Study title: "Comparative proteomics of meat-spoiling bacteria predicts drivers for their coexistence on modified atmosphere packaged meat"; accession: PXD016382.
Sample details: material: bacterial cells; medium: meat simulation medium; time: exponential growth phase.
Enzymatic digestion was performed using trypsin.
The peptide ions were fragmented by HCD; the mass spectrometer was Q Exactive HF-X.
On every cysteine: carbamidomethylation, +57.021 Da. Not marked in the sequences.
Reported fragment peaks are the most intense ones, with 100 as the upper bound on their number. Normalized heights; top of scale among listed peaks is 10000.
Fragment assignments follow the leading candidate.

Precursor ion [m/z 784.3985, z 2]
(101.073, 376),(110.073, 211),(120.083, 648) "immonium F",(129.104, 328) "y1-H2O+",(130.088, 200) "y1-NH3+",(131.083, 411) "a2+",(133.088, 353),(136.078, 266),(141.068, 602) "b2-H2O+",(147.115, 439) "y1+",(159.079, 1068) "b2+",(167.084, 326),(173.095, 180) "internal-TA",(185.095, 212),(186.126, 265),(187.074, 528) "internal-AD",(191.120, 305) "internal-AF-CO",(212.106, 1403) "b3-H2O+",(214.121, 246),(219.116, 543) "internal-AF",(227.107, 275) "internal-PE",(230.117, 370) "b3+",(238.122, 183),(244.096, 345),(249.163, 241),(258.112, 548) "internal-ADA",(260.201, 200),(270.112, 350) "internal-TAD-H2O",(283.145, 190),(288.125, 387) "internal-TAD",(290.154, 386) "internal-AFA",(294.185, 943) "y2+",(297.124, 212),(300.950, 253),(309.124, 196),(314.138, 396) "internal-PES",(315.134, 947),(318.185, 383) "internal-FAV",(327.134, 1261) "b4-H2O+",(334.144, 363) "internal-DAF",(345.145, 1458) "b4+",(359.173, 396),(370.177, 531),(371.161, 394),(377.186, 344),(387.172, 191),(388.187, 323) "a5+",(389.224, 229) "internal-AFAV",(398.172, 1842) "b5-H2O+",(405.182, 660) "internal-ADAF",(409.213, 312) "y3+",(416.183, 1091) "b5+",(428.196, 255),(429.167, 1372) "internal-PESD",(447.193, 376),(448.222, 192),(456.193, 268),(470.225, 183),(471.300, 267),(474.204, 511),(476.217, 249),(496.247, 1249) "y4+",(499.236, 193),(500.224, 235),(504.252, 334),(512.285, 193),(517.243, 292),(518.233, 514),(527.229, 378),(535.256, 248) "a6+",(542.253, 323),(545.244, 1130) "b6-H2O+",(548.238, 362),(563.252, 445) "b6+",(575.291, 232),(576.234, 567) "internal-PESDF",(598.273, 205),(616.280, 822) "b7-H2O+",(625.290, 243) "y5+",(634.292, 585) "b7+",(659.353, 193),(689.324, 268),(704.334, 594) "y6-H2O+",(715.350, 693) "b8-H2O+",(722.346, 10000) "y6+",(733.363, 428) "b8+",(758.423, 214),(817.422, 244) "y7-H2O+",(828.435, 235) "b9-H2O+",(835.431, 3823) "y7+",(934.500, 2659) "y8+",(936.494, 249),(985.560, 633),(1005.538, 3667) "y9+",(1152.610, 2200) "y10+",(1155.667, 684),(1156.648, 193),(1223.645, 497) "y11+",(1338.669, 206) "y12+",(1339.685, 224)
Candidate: GTADAFAVIPESDFK - 0.99
Modifications: none; Mass error: +16.5 ppm; Share of listed intensity explained: 77%; Bond coverage: 13 of 14; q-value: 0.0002; Measured neutral mass: 1566.782 Da; Order not shown by the fragments: G1-T2